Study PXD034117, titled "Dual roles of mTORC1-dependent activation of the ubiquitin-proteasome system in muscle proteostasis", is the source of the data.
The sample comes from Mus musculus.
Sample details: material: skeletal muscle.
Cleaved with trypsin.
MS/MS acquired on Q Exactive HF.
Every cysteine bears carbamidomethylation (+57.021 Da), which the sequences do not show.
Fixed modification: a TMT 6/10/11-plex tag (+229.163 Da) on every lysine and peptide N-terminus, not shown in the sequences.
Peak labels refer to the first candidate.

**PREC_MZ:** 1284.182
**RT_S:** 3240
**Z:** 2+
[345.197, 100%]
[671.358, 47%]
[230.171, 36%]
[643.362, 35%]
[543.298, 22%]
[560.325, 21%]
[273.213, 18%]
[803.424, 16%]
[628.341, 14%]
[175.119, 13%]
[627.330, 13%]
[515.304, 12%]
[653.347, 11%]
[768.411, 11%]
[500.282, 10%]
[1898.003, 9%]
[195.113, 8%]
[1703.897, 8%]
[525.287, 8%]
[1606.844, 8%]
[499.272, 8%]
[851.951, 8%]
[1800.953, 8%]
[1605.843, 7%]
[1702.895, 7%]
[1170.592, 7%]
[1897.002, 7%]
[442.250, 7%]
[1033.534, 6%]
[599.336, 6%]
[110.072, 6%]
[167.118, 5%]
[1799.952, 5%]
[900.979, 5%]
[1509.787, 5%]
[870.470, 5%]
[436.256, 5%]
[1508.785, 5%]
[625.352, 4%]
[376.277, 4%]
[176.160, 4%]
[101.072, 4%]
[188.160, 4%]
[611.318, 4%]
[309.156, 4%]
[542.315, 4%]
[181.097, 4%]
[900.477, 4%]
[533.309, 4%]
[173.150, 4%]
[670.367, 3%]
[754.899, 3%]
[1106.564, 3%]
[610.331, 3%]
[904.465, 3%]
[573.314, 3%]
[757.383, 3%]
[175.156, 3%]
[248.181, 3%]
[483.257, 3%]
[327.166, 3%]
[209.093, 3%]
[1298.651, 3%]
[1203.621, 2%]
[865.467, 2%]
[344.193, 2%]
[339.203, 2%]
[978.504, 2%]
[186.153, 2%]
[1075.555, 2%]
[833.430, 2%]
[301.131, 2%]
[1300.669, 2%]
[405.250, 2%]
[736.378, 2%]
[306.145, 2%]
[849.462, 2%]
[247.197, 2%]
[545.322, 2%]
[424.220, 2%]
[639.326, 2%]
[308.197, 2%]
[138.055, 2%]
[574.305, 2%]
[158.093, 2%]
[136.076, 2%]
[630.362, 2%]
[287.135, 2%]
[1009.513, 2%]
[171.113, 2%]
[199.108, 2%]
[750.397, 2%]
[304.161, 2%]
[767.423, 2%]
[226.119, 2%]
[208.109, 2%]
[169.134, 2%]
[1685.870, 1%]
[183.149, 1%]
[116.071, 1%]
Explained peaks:
y1: 175.119
y2: 304.161
y4: 500.282
y5: 628.341
y6: 757.383
y7: 870.470
y8: 1033.534
y9: 1170.592
y10: 1298.651
y12: 1508.785
y12(2+): 754.899
y13: 1605.843
y13(2+): 803.424
y14: 1702.895
y14(2+): 851.951
y15: 1799.952
y15(2+): 900.477
y16: 1897.002
b1: 345.197
b2: 442.250
b3: 543.298
b4: 671.358
b5: 768.411
b6: 865.467
y1-NH3: 158.093
y2-NH3: 287.135
y4-NH3: 483.257
y5-H2O: 610.331
y5-NH3: 611.318
y14-NH3: 1685.870
b3-H2O: 525.287
b4-H2O: 653.347
b5-H2O: 750.397
a3: 515.304
a4: 643.362
int PP-CO: 167.118
int PT-CO: 171.113
int PT-H2O: 181.097
int PP: 195.113
int PT: 199.108
int QP: 226.119
int HY: 301.131
int PPL: 308.197
int PTQ-H2O: 309.156
int PTQ: 327.166
int PLQ: 339.203
int PPPL: 405.250
int PTQP: 424.220
int PPLQ: 436.256
int PPPLQ: 533.309
int PPLQH: 573.314
int PPPPLQ: 630.362
int PLQHY: 639.326
int PPPLQH: 670.367
int PPLQHY: 736.378
imm. Q: 101.072
imm. H: 110.072
imm. Y: 136.076
cleaved tag: 230.171
y15(2+)+i: 900.979
y12+i: 1509.787
y13+i: 1606.844
y14+i: 1703.897
y15+i: 1800.953
y16+i: 1898.003
Rank 1: DPTQPPPPPLQHYLEQPVER 99%
Mods: only the fixed ones
Intensity explained: 79%
Cleavages seen: 17 of 19
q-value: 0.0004
Protein: Obscurin (Obscn, A2AAJ9)
Residues: 6765-6784
Protein's organism: Mus musculus
Observed mass: 2566.349 Da